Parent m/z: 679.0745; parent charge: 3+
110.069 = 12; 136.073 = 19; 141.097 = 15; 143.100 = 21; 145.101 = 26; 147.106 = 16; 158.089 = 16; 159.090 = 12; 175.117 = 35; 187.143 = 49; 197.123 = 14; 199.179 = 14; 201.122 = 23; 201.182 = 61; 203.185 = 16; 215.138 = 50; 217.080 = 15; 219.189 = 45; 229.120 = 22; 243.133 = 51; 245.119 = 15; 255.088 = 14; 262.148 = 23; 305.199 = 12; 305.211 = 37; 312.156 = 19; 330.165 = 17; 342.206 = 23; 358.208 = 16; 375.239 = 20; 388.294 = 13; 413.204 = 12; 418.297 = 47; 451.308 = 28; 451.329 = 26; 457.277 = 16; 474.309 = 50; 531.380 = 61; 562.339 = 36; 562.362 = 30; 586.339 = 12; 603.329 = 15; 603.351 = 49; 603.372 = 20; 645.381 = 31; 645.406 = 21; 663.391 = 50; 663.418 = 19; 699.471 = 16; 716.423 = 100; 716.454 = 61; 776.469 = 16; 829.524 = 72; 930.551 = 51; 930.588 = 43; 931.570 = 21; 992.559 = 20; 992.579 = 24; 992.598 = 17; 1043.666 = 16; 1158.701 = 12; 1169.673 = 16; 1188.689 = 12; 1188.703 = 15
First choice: K[iTRAQ8plex]ETLTDLTIIEVLSR
How sure: almost certain, 99%
Modified residues: an iTRAQ 8-plex tag on K1 | Molecular formula: C83[13C]7H159N22[15N]O29 | Mass error: +6.7 ppm | Backbone bonds with an ion: 11 of 14 | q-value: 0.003
What each peak is:
| m/z | ion |
|---|---|
| 175.117 | y1 |
| 262.148 | y2 |
| 305.211 | cleaved tag |
| 312.156 | LTD-H2O internal |
| 330.165 | LTD internal |
| 358.208 | y3-NH3 |
| 375.239 | y3 |
| 457.277 | y4-NH3 |
| 474.309 | y4 |
| 603.351 | y5 |
| 645.381 | b3-H2O |
| 663.391 | b3 |
| 716.423 | y6 |
| 776.469 | b4 |
| 829.524 | y7 |
| 930.551 | y8 |
| 992.559 | b6 |
| 1043.666 | y9 |
| 1188.689 | b8-H2O |

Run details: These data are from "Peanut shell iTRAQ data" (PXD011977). The sample under study is from Arachis hypogaea. Recorded for this sample: run type: fraction series; material: shell; extract: high-pH reversed-phase peptide fraction; itraq channels: mixed treatment conditions. Digest: trypsin. Mass spectrometer: TripleTOF 5600.